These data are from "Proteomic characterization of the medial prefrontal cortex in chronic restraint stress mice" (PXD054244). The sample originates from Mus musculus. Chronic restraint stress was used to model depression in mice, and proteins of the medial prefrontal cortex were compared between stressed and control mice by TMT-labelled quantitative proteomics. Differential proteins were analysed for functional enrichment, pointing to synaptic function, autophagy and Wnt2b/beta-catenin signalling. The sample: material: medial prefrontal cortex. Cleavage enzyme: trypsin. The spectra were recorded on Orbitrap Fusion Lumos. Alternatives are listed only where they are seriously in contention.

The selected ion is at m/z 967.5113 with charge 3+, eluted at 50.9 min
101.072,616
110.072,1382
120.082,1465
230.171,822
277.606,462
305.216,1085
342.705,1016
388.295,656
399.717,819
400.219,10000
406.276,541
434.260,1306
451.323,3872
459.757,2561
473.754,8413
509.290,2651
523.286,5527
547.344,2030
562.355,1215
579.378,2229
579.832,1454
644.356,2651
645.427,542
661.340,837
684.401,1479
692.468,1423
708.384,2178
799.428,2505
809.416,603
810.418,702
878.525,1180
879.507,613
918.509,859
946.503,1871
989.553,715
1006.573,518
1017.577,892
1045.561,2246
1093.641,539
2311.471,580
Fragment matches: 451.323 is y1, 579.378 is y2, 692.468 is y3, 878.525 is y5, 1006.573 is y6, 434.260 is b1, 547.344 is b2, 684.401 is b3, 342.705 is b3++, 799.428 is b4, 400.219 is b4++, 946.503 is b5, 473.754 is b5++, 1045.561 is b6, 523.286 is b6++, 579.832 is b7++, 644.356 is b8++, 708.384 is b9++, 562.355 is y2-NH3, 989.553 is y6-NH3, 661.340 is y9-NH3++, 918.509 is a5, 1017.577 is a6, 101.072 is imm(Q), 110.072 is imm(H), 120.082 is imm(F), 305.216 is tag ion
Plausible peptides:
* (tmtpro)-EIHDFVLEQFNMSQGELQK(tmtpro): 99%
Modified residues: a TMTpro tag on the N-terminus and a TMTpro tag on K19; Formula: C117[13C]14H204N28[15N]4O39S; Error: +2.9 ppm; Cleavages seen: 14 of 18; Protein's organism: Mus musculus; Measured neutral mass: 2899.512 Da